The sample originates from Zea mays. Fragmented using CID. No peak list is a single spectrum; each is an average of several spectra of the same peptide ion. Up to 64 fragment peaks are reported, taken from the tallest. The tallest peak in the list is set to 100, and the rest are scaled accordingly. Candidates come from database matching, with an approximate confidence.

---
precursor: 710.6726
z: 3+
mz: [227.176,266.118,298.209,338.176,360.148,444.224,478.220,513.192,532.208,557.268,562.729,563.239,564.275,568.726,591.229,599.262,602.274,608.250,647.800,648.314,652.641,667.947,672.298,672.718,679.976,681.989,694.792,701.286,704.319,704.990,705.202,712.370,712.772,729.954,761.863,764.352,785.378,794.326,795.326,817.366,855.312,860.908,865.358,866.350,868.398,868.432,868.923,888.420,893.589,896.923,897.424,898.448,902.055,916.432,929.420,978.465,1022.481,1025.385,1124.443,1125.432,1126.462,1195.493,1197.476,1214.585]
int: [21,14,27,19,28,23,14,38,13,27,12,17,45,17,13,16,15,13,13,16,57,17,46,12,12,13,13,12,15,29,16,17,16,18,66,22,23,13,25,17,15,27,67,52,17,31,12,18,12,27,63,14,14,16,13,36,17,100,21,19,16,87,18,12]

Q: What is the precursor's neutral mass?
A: The calculation (m/z − 1.00728) × 3 returns 2128.996 Da.

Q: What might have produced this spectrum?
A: SSYGNVVEHQIMLDHSTGR
Match confidence: almost certain

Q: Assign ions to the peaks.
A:
mz,ion
557.27,y5
672.30,y6
785.38,y7
916.43,y8
647.80,y11^2+
761.86,y13^2+
868.43,y15^2+
896.92,y16^2+
652.64,y17^3+
608.25,b6
1214.59,b11
978.47,b18^2+
898.45,y8-18
888.42,y16-17^2+
591.23,b6-17
478.22,b9-18^2+
599.26,b11-17^2+
704.99,parent-17^3+
360.15,internal MLD
868.92,y15^2+ iso1